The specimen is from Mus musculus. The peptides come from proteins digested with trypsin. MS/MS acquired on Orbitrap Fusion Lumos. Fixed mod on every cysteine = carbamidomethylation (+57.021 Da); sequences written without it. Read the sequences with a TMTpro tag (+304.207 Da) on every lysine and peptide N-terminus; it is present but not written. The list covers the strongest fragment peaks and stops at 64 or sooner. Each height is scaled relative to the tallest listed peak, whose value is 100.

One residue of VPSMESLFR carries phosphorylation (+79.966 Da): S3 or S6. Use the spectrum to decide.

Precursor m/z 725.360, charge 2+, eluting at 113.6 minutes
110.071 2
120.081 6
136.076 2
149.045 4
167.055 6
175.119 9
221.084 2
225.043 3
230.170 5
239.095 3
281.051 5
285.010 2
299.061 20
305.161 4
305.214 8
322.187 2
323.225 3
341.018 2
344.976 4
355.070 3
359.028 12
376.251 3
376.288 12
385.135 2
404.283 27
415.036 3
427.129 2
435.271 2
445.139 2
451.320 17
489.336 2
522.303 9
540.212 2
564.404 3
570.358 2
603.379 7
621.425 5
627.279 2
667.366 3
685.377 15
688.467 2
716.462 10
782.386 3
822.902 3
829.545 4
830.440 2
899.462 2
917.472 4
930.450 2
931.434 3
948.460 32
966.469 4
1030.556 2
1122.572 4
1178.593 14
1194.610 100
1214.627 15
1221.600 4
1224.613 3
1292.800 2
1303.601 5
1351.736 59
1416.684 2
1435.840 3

There is a fit between y(4) at 522.303 and y(6) at 782.386 and S3, and none between y(4) at 522.303 and y(6) at 782.386 and S6. S3 is the site: VPS[+79.9663]MESLFR.

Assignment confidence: secure, 99%
Peak annotations: y(1) 175.119, y(2) 322.187, y(3) 435.271, y(4) 522.303, y(6) 782.386, b(1) 404.283, y(2)-NH3 305.161, y(8)-H3PO4 948.460, b(3)-H3PO4 570.358, b(5)-H3PO4 830.440, b(6)-H3PO4 917.472, b(7)-H3PO4 1030.556, a(1) 376.288, immonium F 120.081, cleaved tag 305.214